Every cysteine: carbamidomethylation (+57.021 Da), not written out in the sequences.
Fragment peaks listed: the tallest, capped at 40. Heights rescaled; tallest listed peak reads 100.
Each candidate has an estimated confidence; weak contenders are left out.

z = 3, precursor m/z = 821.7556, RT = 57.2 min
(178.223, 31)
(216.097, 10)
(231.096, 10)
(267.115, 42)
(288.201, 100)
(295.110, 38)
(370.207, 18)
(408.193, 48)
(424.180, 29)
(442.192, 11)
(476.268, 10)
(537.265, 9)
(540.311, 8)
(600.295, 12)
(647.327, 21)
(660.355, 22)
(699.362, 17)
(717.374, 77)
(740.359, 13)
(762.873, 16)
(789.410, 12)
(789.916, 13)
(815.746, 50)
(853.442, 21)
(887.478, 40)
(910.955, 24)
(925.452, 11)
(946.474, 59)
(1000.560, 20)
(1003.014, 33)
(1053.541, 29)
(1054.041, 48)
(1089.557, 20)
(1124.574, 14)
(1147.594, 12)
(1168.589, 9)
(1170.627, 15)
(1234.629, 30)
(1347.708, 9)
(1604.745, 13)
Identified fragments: y2 +IR = 288.201 | y10(2+) = 647.327 | y12(2+) +AD = 740.359 | y14(2+) +LL = 853.442 | y15(2+) +D = 910.955 | y16(2+) +A = 946.474 | y17(2+) +I = 1003.014 | y18(2+) +T = 1053.541 | y20(2+) +AA = 1124.574 | b2 +QS = 216.097 | b5-17 = 442.192 | p-18(3+) = 815.746 | y18(2+)+i = 1054.041
Possible sequences: {"QSAATIADLLADQELSRYNDIR": "90%"}
Modified residues: none
Formula: C104H171N31O38
Calculated monoisotopic mass: 2462.2401 Da
Share of listed intensity explained: 42%
Bonds covered: 9 of 21
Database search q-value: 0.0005
Protein: CobQ/CobB/MinD/ParA nucleotide binding domain-containing protein (MSMEG_0067, A0QNJ7)
Protein positions: 276-297
Species: Mycolicibacterium smegmatis
Further peaks fit a co-eluting peptide: M(ox)FLSM(ox)LGIGPSKTEV (2+), giving b2 = 295.110 | b3 = 408.193 | y4 = 476.268 | y6 = 660.355 | y7 = 717.374 | y9 = 887.478 | b8 = 925.452 | y10 = 1000.560 | y11 = 1147.594 | y12 = 1234.629 | y13 = 1347.708

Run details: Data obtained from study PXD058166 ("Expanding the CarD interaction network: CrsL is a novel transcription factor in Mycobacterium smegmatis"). The sample is from Mycolicibacterium smegmatis. Proteins were digested with trypsin. The measurements used Orbitrap Fusion Lumos as the mass spectrometer and HCD for fragmentation.